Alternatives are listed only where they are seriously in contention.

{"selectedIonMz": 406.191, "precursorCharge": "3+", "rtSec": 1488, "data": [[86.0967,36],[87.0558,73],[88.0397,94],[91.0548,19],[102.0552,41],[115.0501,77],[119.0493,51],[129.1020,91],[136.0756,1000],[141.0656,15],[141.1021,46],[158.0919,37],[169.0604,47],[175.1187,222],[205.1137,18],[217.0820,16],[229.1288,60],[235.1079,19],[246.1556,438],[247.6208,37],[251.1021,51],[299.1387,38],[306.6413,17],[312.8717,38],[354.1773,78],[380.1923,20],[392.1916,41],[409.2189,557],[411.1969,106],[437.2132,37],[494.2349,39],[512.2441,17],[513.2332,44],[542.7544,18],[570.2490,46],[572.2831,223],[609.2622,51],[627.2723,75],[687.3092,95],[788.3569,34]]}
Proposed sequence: EGK(gg)TDYYAR
Confidence in the match: 99%
Not ruled out: n/a
Mods: a diglycine remnant of ubiquitin on K3
Molecular formula: C52H77N15O19
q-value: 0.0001
Protein match: Large ribosomal subunit protein uL18 (Rpl5, P47962)
Observed mass: 1215.551 Da
Fragment ions: 88.0397 D immonium | 102.0552 a1 | 136.0756 Y immonium | 158.0919 y1-NH3 | 169.0604 b2-H2O | 175.1187 y1 | 205.1137 y3++ | 217.0820 internal TD | 229.1288 y2-NH3 | 235.1079 internal YA | 246.1556 y2 | 392.1916 y3-NH3 | 409.2189 y3 | 411.1969 b3-H2O | 512.2441 b4-H2O | 513.2332 b4-NH3 | 572.2831 y4 | 627.2723 b5-H2O | 687.3092 y5 | 788.3569 y6

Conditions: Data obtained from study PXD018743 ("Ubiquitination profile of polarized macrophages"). The sample comes from Mus musculus. Conditions of this sample: material: macrophages; treatment: vehicle (PBS); extract: K-ε-GG ubiquitin remnant peptide enrichment. Proteolytic enzyme: trypsin. Setup: Q Exactive, HCD.